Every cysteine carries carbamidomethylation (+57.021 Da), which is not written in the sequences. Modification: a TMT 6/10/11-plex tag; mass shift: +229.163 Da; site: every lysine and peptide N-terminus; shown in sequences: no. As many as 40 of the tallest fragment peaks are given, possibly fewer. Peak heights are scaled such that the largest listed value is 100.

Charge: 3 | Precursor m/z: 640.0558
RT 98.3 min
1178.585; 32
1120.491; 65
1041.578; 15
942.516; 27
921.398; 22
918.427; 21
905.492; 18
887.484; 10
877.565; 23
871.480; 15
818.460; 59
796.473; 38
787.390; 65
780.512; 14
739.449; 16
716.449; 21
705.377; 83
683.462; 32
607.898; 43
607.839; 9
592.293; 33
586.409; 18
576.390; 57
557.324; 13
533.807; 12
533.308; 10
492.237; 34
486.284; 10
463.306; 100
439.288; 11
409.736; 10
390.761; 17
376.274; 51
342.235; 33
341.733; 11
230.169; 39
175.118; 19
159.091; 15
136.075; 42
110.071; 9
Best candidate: GNVGIGGSAVPPPPIK
Confidence: confident, 99%
PTMs: only the fixed ones | Theoretical neutral mass: 1917.1453 Da | Mass error: +0.1 ppm | Matched intensity: 26% | Precursor neutral mass: 1917.146 Da | Order not fixed by the main ion series: G1-G4, I5-S8, P14-I15
Marked peaks: 230.169 -> cleaved tag, 342.235 -> y4^2+, 376.274 -> y1, 390.761 -> y5^2+, 439.288 -> y6^2+, 557.324 -> b4, 586.409 -> y3, 683.462 -> y4, 780.512 -> y5, 871.480 -> b8, 877.565 -> y6, 942.516 -> b9, 1041.578 -> b10
Likely also present: CTTLISSEGYISK, charge 3, m/z 639.69; its peaks: 463.306 -> y2, 576.390 -> y3, 592.293 -> b3, 705.377 -> b4, 739.449 -> y4, 796.473 -> y5, 818.460 -> b5, 905.492 -> b6, 1178.585 -> b9

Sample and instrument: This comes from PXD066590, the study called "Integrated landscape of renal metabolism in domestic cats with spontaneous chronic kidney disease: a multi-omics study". Material from Felis catus was analysed. Conditions of this sample: material: kidney medulla. The digesting enzyme was trypsin. Recorded on Orbitrap Fusion Lumos.